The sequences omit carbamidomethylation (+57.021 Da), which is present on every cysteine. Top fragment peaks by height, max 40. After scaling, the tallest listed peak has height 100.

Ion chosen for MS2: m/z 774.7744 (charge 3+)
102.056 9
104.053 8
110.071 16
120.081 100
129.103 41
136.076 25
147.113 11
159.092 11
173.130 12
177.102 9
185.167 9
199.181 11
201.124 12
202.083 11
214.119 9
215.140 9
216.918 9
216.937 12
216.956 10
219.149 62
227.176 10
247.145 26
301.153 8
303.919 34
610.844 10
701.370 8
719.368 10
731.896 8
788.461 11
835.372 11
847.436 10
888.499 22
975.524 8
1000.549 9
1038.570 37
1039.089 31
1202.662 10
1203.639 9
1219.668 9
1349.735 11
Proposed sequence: VFSNVSIILFLNKTDLLEEK, probability 0.90
Monoisotopic mass: 2321.2882 Da; Precursor mass error: +5.6 ppm; Bonds covered: 8 of 19; Protein match: Guanine nucleotide-binding protein subunit alpha-13 (Gna13, P27601); Protein positions: 280-299; Species: Mus musculus; Neutral mass: 2321.301 Da
Identified fragments: F immonium 120.081 | a2 219.149 | y1-H2O 129.103 | y18(2+) 1038.570 | b2 247.145 | y15(2+) 888.499 | int SI-CO 173.130 | int SI 201.124 | y13(2+) 788.461 | int SN 202.083 | y1 147.113 | int II-CO 199.181 | y11 1349.735 | int II 227.176 | y7 847.436 | y10 1202.662 | int NV 214.119 | E immonium 102.056 | y8 975.524 | int SNV 301.153

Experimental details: organism=Mus musculus. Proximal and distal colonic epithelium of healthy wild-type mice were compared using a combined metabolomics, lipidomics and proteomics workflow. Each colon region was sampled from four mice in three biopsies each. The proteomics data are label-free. Experimental condition: genotype: wild type; health: healthy. The digest was prepared with trypsin. Fragmentation by HCD; spectra measured on Q Exactive HF-X.